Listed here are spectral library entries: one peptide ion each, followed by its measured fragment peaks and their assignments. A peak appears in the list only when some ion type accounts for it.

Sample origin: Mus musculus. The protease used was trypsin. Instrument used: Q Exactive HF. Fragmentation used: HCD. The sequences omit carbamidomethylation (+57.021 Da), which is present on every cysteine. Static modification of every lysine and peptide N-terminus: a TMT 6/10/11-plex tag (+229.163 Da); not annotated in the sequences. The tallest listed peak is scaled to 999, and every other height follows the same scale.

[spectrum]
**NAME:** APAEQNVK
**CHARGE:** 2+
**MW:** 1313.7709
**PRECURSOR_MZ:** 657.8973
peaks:
1014.579  141 = y7+; 917.525  33 = y6+; 846.488  41 = y5+;
840.443  70 = b6+; 717.446  67 = y4+; 639.310  32 = int(PAEQNV);
598.340  53 = b4+; 589.388  103 = y3+; 540.242  34 = int(PAEQN);
475.345  58 = y2+; 469.297  19 = b3+; 426.199  75 = int(PAEQ);
376.276  211 = y1+; 301.207  304 = b1+; 298.140  77 = int(PAE);
273.212  309 = a1+; 230.171  999 = whole tag
Est. probability: 0.99

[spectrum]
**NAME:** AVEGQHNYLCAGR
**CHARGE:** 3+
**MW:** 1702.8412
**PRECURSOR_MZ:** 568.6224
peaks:
853.399  630 = y7+; 836.372  177 = y7-NH3+; 739.356  644 = y6+;
714.399  961 = b5+; 686.404  683 = a5+; 586.341  669 = b4+;
576.293  360 = y5+; 529.319  833 = b3+; 501.324  158 = a3+;
463.209  426 = y4+; 400.275  805 = b2+; 391.198  155 = int(NYL);
372.281  279 = a2+; 303.178  242 = y3+; 301.207  893 = b1+;
274.122  146 = int(LC); 273.212  367 = a1+; 252.109  205 = int(HN);
232.141  167 = y2+; 232.075  159 = int(CA); 230.171  999 = whole tag;
215.114  158 = y2-NH3+; 175.119  537 = y1+; 158.093  339 = y1-NH3+;
136.076  306 = immonium Y; 133.043  201 = immonium C(cam)
Est. probability: 0.99

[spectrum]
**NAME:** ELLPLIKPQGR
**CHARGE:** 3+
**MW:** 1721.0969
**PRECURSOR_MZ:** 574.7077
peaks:
1137.731  398 = y8+; 927.594  82 = y6+; 814.510  107 = y5+;
795.519  156 = b5+; 767.523  79 = a5+; 681.487  146 = int(PLIK);
585.381  782 = b3+; 569.369  128 = y8++; 557.387  115 = a3+;
472.297  777 = b2+; 457.252  471 = y4+; 444.302  172 = a2+;
440.226  140 = y4-NH3+; 359.213  700 = b1+; 331.218  234 = a1+;
324.228  83 = int(LLP); 283.140  66 = int(PQG); 232.141  78 = y2+;
230.170  999 = whole tag; 226.119  266 = int(PQ); 211.144  182 = int(LP);
183.149  125 = int(LP-CO); 175.119  225 = y1+; 158.092  97 = y1-NH3+
Est. probability: 0.99

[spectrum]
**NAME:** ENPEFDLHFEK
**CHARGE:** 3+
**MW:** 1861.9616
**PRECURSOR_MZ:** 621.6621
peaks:
1074.531  112 = b7+; 961.448  999 = b6+; 944.422  48 = b6-NH3+;
846.420  66 = b5+; 818.422  54 = a5+; 789.446  133 = y4+;
699.352  422 = b4+; 671.357  150 = a4+; 652.387  936 = y3+;
570.309  73 = b3+; 505.319  595 = y2+; 489.198  109 = int(PEFD);
487.308  75 = y2-H2O+; 473.256  962 = b2+; 445.261  134 = a2+;
398.219  57 = int(LHF); 395.227  90 = y4++; 376.276  441 = y1+;
359.213  280 = b1+; 331.218  128 = a1+; 285.135  128 = int(HF);
263.103  68 = int(FD); 257.140  155 = int(HF-CO); 251.150  221 = int(LH);
230.171  619 = whole tag; 227.103  107 = int(PE); 223.156  89 = int(LH-CO);
199.108  58 = int(PE-CO); 120.081  332 = immonium F
Est. probability: 0.99